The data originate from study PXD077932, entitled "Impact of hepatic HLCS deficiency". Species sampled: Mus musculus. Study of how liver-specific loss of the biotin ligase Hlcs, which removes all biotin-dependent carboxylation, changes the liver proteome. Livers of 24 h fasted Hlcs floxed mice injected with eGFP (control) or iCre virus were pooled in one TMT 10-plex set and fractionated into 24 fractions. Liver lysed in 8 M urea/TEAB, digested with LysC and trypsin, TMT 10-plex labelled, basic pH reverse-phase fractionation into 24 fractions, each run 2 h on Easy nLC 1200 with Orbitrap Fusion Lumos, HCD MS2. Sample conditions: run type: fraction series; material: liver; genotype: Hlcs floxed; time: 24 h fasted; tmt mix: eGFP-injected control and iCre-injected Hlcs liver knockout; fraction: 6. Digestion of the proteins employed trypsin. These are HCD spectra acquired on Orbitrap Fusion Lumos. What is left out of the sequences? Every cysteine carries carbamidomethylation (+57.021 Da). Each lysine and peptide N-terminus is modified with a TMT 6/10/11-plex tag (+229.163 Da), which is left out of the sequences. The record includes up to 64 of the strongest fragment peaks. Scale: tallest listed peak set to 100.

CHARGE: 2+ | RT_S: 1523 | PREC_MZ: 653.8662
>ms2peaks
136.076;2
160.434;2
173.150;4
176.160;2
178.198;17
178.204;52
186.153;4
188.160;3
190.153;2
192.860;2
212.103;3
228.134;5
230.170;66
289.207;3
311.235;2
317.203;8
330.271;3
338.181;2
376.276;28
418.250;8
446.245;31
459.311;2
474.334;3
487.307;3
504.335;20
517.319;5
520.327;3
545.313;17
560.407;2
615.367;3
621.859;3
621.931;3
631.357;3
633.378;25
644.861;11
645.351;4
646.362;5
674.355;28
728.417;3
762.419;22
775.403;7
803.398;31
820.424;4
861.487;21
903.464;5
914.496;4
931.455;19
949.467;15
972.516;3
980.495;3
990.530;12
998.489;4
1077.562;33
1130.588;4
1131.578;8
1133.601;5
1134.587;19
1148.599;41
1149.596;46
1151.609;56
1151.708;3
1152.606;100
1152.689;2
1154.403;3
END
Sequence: SEVEEQK [high]
Modifications: only the fixed ones
Chemical formula: C50[13C]8H97N11[15N]2O20
Monoisotopic mass: 1305.7182 Da
Precursor error: -0.3 ppm
Intensity explained: 45%
Observed mass: 1305.718 Da
Fragment ions: 230.170 = tag ion; 446.245 = b2; 803.398 = b5; 376.276 = y1; 674.355 = b4; 633.378 = y3; 762.419 = y4; 861.487 = y5; 504.335 = y2; 931.455 = b6; 545.313 = b3; 990.530 = y6; 644.861 = prec-H2O++; 317.203 = b1; 418.250 = a2; 775.403 = a5; 903.464 = a6; 646.362 = a4; 517.319 = a3; 645.351 = prec-NH3++; 487.307 = y2-NH3; 289.207 = a1; 615.367 = y3-H2O; 972.516 = y6-H2O